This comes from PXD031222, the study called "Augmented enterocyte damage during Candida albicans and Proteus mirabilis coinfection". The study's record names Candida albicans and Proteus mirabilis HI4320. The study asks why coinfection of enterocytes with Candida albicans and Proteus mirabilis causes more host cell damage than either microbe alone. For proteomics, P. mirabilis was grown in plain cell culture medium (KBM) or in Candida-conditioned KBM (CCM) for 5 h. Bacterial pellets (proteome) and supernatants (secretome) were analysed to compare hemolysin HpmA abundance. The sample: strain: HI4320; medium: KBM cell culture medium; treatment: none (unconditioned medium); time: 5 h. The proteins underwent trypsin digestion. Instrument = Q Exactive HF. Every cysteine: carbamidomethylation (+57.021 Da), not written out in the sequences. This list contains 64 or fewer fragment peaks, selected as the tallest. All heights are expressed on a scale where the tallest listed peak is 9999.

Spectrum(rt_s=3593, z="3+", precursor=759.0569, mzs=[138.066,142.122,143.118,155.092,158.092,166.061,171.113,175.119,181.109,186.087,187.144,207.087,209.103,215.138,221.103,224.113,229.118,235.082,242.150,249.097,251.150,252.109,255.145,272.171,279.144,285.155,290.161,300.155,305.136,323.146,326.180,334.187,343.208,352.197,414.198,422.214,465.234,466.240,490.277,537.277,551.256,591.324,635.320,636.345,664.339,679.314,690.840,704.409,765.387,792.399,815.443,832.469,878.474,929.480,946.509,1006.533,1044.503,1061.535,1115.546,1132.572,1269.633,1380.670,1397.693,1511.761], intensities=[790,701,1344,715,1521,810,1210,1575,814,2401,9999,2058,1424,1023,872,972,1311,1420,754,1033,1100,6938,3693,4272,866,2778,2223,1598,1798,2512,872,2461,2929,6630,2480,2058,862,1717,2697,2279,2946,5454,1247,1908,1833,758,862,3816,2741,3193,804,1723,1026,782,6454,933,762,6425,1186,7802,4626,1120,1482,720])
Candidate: TIHNAVEIQHADNQLTFAPR
Chance of being right: 0.99
Could also be: nothing close
Mods: none
Precursor error: -0.7 ppm
Cleavages seen: 18 of 19
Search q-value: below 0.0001
Measured neutral mass: 2274.149 Da
Ions assigned: y1 at 175.119 | y2 at 272.171 | y3 at 343.208 | y4 at 490.277 | y5 at 591.324 | y6 at 704.409 | y7 at 832.469 | y8 at 946.509 | y9 at 1061.535 | y10 at 1132.572 | y11 at 1269.633 | y11++ at 635.320 | y12 at 1397.693 | b2 at 215.138 | b3 at 352.197 | b4 at 466.240 | b5 at 537.277 | b6 at 636.345 | b7 at 765.387 | b8 at 878.474 | b9 at 1006.533 | y1-NH3 at 158.092 | y2-NH3 at 255.145 | y3-NH3 at 326.180 | y7-NH3 at 815.443 | y8-NH3 at 929.480 | y9-NH3 at 1044.503 | y10-NH3 at 1115.546 | y12-NH3 at 1380.670 | y12-NH3++ at 690.840 | b3-H2O at 334.187 | a2 at 187.144 | internal AV-CO at 143.118 | internal AV at 171.113 | internal HA-CO at 181.109 | internal NA at 186.087 | internal HA at 209.103 | internal HN-CO at 224.113 | internal VE at 229.118 | internal IQ at 242.150 | internal IH at 251.150 | internal HN at 252.109 | internal NAV at 285.155 | internal AVE at 300.155 | internal HNA at 323.146 | internal NAVE at 414.198 | internal HNAV at 422.214